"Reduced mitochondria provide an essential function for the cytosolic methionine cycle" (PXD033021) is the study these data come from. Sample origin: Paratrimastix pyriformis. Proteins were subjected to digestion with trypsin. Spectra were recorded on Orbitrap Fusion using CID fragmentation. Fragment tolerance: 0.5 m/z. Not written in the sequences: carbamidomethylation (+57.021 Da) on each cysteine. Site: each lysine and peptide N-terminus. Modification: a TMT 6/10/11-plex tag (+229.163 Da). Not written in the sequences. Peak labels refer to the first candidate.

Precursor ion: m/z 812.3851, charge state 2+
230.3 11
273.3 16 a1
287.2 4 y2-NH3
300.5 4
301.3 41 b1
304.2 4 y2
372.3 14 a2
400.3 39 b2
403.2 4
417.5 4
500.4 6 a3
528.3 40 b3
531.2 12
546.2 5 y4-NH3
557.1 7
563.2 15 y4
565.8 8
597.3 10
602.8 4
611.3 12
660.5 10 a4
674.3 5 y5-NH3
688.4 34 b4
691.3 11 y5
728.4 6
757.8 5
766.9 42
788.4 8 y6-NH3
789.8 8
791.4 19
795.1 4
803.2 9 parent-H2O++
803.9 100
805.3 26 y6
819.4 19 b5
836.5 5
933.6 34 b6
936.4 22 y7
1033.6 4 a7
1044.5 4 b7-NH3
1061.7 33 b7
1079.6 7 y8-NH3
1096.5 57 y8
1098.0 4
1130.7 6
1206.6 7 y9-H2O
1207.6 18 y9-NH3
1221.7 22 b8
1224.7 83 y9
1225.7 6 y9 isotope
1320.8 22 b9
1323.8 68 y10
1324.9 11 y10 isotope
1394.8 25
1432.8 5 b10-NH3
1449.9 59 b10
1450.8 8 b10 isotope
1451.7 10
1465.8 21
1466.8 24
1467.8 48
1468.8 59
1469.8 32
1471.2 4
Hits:
  AVQCMNQCVER 99%
Modifications: only the fixed ones; Molecular formula: C61[13C]4H111N20[15N]O21S3; Precursor mass error: +1.6 ppm; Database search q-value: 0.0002; Source protein: phosphoglycerate mutase (2,3-diphosphoglycerate-independent) (iPGM, A0SNX3); Location: 459-469; Observed mass: 1622.756 Da